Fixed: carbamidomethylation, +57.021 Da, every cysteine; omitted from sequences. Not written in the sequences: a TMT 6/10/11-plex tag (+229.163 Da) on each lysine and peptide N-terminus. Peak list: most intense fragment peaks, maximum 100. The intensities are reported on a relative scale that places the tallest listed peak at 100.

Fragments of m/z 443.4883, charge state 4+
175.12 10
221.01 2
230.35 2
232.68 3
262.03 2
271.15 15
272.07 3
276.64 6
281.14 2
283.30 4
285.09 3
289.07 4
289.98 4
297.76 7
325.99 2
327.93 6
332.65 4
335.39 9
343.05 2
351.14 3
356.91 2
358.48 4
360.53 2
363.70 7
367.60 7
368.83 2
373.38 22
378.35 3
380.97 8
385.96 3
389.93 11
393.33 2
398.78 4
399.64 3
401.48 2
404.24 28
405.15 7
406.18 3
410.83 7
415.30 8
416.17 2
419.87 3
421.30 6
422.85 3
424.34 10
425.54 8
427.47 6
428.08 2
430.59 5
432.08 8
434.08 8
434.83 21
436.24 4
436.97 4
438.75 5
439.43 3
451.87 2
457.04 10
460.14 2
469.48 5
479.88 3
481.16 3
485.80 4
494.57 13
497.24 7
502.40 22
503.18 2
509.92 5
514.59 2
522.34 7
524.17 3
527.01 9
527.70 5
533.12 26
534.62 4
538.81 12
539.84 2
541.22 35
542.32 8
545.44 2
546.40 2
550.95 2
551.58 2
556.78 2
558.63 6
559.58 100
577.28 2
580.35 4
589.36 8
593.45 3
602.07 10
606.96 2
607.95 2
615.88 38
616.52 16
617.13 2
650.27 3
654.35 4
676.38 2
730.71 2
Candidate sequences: {"AHRPSPQNLHNDR": "almost certain, 99%"}
Modified residues: only the fixed ones | Share of listed intensity explained: 47% | Bonds covered: 7 of 12 | From protein: Katanin p60 ATPase-containing subunit A1 (Katna1, Q9WV86) | Stretches of unproven order: A1-R3, P4-S5, P6-Q7, N11-D12
Matched peaks: {"175.12": "y(1) +R", "404.24": "y(3) +ND", "541.22": "y(4) +H", "271.15": "y(4)++", "654.35": "y(5) +L", "589.36": "y(10)++", "389.93": "b(5)++", "502.40": "b(7)++ +PQ", "335.39": "b(7)+++", "559.58": "b(8)++ +N", "373.38": "b(8)+++", "615.88": "b(9)++ +L", "533.12": "b(12)+++ +HND", "405.15": "y(3) 13C", "542.32": "y(4) 13C"}

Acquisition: Organisms in this study: Homo sapiens and Mus musculus. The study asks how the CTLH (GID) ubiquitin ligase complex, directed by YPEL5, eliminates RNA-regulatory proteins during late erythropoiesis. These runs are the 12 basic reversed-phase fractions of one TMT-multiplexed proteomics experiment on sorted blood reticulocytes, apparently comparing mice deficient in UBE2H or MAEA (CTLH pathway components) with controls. Recorded for this sample: material: sorted blood reticulocytes; method: TMT multiplexed, SPS-MS3 with FAIMS; fraction: BPRP fraction 09. Proteolytic enzyme: trypsin. Which fragmentation method? CID. Expect fragment mass errors of up to 0.5 m/z.